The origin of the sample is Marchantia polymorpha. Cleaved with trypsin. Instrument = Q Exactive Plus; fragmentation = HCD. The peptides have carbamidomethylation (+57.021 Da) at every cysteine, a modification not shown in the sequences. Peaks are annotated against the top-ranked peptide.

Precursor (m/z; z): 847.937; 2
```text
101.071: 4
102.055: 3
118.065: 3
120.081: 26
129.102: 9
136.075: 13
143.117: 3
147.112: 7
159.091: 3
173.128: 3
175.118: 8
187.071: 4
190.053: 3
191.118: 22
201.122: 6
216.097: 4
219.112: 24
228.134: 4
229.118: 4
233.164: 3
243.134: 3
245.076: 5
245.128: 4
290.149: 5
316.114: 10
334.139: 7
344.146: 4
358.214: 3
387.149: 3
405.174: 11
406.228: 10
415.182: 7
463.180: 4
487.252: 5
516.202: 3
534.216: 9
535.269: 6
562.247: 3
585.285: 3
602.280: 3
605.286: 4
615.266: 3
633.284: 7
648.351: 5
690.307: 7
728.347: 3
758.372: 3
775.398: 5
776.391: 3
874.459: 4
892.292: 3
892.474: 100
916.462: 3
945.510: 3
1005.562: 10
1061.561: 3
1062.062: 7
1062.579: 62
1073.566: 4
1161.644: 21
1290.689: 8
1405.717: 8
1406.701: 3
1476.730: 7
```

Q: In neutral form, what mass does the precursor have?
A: In daltons, 1693.859, from (m/z − 1.00728) × 2.

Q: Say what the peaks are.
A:
y(1) 147.112
y(4) 406.228
y(5) 535.269
y(6) 648.351
y(8) 892.474
y(9) 1005.562
y(10) 1062.579
y(11) 1161.644
y(12) 1290.689
y(13) 1405.717
b(2) 219.112
b(3) 290.149
b(4) 405.174
b(5) 534.216
b(6) 633.284
b(7) 690.307
y(1)-H2O 129.102
y(2)-NH3 201.122
y(8)-H2O 874.459
b(5)-H2O 516.202
a(2) 191.118
a(6) 605.286
internal-AD 187.071
internal-EV 229.118
internal-LE 243.134
internal-DE 245.076
internal-PF 245.128
internal-ADE 316.114
internal-FAD 334.139
internal-DEV 344.146
internal-IPF 358.214
internal-ADEV 415.182
internal-FADE 463.180
internal-PFLE 487.252
imm E 102.055
imm F 120.081

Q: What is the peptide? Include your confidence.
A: AFADEVGIPFLETSAK
Posterior probability: 99%
Close rivals: n/a

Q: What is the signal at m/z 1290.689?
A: Peak m/z 1290.689 -> y(12): the last 12 residues (EVGIPFLETSAK), charge 1+.

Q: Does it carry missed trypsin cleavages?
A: It has none.

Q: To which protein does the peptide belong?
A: Uncharacterized protein (AXG93_1860s1430, A0A176VFV6), residues 204 to 219.

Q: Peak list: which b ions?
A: b2, b3, b4, b5, b6 and b7.